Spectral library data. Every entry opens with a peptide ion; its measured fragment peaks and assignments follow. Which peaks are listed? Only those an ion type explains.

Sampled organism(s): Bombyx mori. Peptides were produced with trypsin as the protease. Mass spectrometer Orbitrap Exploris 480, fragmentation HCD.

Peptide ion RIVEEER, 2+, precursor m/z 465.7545
102.055 18 imm(E)
112.087 21 imm(R-NH3)
157.109 14 y1-H2O
158.093 22 y1-NH3
175.119 100 y1
287.137 7 y2-NH3
304.162 67 y2
369.261 7 b3
433.210 15 y3
456.749 7 precursor-H2O 2+
457.242 69 precursor-NH3 2+
498.307 20 b4
562.249 6 y4
599.352 22 a5
610.321 9 b5-NH3
627.348 51 b5
661.319 25 y5
728.396 16 a6
756.393 23 b6
774.401 32 y6
Confidence: 99%

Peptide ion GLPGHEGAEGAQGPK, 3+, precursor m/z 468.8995
147.113 98 y1
171.113 54 b2
226.156 19 y2-H2O
244.166 38 y2
258.109 15 int EGA
292.140 36 int PGH
301.188 73 y3
324.130 14 int GHE
421.183 29 int PGHE
429.248 20 y4
478.205 23 int PGHEG
500.285 17 y5
540.759 59 y11 2+
549.243 34 int PGHEGA
557.306 97 y6
569.271 31 y12 2+
608.792 19 y13-H2O 2+
617.797 70 y13 2+
668.338 21 y7-H2O
686.350 45 y7
757.384 16 y8
814.408 100 y9
925.443 14 y10-H2O
943.451 78 y10
Confidence: 99%

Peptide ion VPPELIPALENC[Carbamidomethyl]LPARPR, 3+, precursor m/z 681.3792
169.134 32 a2
175.120 12 y1
197.129 18 b2
272.173 7 y2
324.158 5 int PPE
340.188 38 int PEL
437.242 9 int PPEL
453.272 7 int PELI
492.268 6 y8 2+
550.326 8 int PPELI
579.342 6 y5-NH3
596.367 6 y5
616.006 7 y16 3+
616.345 9 y16 3+ M+1
648.358 43 y17 3+
688.870 6 y12-NH3 2+
697.374 84 y12 2+
753.915 14 y13 2+
810.464 13 y14 2+
874.975 12 y15 2+
914.487 7 y16-H2O 2+
923.507 100 y16 2+
1376.727 7 y12-NH3
1393.748 13 y12
Confidence: 99%